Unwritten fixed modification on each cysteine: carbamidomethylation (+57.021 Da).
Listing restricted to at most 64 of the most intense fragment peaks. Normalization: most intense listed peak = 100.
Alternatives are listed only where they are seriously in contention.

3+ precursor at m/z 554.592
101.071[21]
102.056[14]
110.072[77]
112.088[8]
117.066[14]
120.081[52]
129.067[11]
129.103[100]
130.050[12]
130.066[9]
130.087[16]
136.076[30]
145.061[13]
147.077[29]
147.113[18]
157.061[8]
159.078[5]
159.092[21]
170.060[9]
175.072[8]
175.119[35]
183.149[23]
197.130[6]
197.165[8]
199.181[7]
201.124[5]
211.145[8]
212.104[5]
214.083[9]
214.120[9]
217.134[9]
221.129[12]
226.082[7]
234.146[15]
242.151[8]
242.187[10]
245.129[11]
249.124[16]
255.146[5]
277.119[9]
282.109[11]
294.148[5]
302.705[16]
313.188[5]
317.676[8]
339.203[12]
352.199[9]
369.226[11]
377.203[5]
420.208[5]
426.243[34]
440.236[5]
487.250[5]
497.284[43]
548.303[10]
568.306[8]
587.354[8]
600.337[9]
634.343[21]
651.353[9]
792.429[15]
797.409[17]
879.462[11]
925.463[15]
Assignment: GSSSSTFESPFKGESK 90%
Elemental formula: C71H108N18O28 | Explained intensity: 30% | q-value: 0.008 | Protein: Cytochrome b-c1 complex subunit Rieske, mitochondrial (fes-1, P07056) | Observed mass: 1660.754 Da | Order taken from the database: G1-S2, S3-E8, P10-F11, G13-E14
Ion assignments:
  129.103 y1-H2O
  120.081 immonium F
  147.113 y1
  130.087 y1-NH3
  792.429 y7
  234.146 y2
  117.066 a2
  102.056 immonium E
  145.061 b2
  879.462 y8
  548.303 y5
  214.083 b3-H2O
  440.236 y8++
  420.208 y4

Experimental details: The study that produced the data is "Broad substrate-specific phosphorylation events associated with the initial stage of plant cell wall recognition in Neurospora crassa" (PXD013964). In terms of species, the sample is from Neurospora crassa. Enzymatic digestion was performed using trypsin. Acquisition was done on Q Exactive.